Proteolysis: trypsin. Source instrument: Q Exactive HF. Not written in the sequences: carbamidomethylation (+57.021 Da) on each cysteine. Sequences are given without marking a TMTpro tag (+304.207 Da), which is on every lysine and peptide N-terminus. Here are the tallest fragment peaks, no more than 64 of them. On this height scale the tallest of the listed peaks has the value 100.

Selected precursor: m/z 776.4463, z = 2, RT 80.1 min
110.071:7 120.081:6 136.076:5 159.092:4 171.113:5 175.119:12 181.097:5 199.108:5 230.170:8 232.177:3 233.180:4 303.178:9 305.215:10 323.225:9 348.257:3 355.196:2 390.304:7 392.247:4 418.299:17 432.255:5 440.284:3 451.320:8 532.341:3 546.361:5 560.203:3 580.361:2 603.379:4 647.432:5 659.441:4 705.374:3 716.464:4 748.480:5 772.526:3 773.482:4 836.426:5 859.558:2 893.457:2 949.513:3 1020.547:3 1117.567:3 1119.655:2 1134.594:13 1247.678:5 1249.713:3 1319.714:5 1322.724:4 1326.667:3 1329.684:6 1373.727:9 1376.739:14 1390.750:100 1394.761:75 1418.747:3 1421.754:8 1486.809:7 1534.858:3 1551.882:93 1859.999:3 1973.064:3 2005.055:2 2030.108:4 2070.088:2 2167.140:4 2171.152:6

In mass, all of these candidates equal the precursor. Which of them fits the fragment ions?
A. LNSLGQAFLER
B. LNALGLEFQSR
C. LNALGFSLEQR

C, peptide LNALGFSLEQR. Matched b and y ions per candidate: 5 for A, 10 for B and 12 for C.

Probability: 0.99
Fragment matches:
175.119 → y1
303.178 → y2
836.426 → y7
949.513 → y8
1020.547 → y9
1134.594 → y10
418.299 → b1
532.341 → b2
603.379 → b3
716.464 → b4
773.482 → b5
1249.713 → b9
1117.567 → y10-NH3
390.304 → a1
1551.882 → parent
120.081 → F immonium
305.215 → tag ion